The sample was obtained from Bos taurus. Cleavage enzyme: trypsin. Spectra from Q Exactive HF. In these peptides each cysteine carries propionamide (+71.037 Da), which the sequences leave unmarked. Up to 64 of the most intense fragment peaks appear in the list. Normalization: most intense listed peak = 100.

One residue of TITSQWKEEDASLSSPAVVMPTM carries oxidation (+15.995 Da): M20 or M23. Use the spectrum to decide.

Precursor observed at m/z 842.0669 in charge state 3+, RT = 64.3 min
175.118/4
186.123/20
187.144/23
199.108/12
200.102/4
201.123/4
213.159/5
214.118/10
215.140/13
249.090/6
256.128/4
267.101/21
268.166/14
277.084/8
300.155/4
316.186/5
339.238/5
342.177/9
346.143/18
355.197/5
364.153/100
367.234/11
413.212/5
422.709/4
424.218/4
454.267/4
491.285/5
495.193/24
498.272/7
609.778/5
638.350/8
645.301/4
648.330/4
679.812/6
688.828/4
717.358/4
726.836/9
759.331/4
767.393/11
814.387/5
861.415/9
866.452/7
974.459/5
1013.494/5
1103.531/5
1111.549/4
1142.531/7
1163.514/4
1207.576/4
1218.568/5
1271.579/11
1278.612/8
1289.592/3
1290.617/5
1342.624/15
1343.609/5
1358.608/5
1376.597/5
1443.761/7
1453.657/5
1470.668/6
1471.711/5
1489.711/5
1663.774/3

The assignment to M23 agrees with y2 at 267.101 and y3 at 364.153, while the assignment to M20 does not. Assigned site M23: TITSQWKEEDASLSSPAVVMPTM(+15.99).

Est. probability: 99%
Interpreted peaks:
ion	m/z
y3	364.153
y4	495.193
a2	187.144
y2	267.101
y3-H2O	346.143
internal PAV	268.166
b2	215.140
internal PT	199.108
internal PAVV	367.234
b11-H2O	1271.579
y8	861.415
internal PAVVM	498.272
b12-H2O++	679.812
y2-H2O	249.090
b13-H2O	1471.711
b9	1103.531
b12-H2O	1358.608
b3	316.186
b13	1489.711
internal SPAV	355.197
b10++	609.778
b10	1218.568
b11++	645.301
internal SPA	256.128
internal SL	201.123
b12++	688.828
b6	717.358
y3-CH4SO	300.155
b11	1289.592
b15	1663.774